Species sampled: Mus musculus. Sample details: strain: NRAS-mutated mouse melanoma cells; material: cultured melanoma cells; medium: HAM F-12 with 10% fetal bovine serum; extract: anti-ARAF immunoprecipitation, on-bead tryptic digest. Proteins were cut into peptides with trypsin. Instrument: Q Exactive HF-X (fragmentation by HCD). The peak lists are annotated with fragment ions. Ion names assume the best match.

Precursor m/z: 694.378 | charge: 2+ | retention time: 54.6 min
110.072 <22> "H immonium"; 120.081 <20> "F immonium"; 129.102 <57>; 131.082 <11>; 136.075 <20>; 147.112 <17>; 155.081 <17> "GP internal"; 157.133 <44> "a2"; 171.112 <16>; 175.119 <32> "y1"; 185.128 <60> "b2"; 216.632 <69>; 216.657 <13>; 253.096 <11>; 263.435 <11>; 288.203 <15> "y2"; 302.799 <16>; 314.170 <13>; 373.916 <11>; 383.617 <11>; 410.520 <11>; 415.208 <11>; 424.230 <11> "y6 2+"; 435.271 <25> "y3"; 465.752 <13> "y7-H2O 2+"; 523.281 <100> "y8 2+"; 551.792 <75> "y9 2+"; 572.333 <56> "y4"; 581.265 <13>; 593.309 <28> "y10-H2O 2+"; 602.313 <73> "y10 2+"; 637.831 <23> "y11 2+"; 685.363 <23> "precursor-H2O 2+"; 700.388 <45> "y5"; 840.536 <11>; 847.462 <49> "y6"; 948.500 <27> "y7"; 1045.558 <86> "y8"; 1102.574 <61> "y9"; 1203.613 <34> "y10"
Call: LATGPTFQHFLR 99%
Mods: none; Explained intensity: 74%; Bonds covered: 11 of 11; Source protein: Mitochondrial tRNA methylthiotransferase CDK5RAP1 (Cdk5rap1, Q8BTW8); Measured neutral mass: 1386.741 Da